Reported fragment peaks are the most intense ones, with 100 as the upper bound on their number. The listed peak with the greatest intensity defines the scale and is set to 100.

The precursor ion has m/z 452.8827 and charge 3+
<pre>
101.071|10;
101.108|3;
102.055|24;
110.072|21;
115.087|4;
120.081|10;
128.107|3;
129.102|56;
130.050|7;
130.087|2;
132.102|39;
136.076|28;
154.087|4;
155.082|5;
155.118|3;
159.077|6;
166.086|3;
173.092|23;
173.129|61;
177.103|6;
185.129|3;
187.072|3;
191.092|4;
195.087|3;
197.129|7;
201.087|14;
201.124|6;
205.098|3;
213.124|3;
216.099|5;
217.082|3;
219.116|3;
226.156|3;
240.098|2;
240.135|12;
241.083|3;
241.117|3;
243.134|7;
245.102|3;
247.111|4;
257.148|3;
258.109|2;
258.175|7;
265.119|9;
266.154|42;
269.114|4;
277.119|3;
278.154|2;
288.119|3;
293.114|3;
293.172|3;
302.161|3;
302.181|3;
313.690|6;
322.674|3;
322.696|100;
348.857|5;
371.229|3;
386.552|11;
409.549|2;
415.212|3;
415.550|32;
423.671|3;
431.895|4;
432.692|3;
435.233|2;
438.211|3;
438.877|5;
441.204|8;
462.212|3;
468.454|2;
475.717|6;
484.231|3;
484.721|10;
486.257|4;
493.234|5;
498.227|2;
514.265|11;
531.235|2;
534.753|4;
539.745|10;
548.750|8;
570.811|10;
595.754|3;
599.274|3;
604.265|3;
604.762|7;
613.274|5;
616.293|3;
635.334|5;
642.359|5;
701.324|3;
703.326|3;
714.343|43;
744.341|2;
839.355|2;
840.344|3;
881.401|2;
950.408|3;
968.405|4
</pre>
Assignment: KELDEEHSQEL
Assignment confidence: 99%
Mods: none | Theoretical neutral mass: 1355.6205 Da | Precursor mass error: +4.3 ppm | Bond coverage: 7 of 10 | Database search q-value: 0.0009 | Protein: STE20-like serine/threonine-protein kinase (SLK, Q9H2G2) | Position in protein: 1165-1175 | Species: Homo sapiens | Precursor neutral mass: 1355.626 Da | Order taken from the database: K1-L3
Peak identities:
  132.102 y1+
  102.055 imm E
  110.072 imm H
  240.135 b2-H2O+
  484.721 b8++
  101.071 imm Q
  539.745 b9-H2O++
  441.204 b7++
  548.750 b9++
  604.762 b10-NH3++
  243.134 y2-H2O+
  475.717 b8-H2O++
  613.274 b10++
  486.257 b4+
  968.405 y8-H2O+
  371.229 b3+
  432.692 b7-NH3++
  241.117 b2-NH3+
  604.265 b10-H2O++
  101.108 a1+
  881.401 b7+
  744.341 b6+

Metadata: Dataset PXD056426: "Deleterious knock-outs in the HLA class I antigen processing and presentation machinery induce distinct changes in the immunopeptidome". The sample comes from Homo sapiens. The sample: strain: HAP1; material: cultured cells; extract: HLA class I immunopeptides (W6/32 immunoprecipitation). Data were acquired on peptides that had not been treated with a protease. How were the spectra acquired? On Q Exactive HF, using HCD.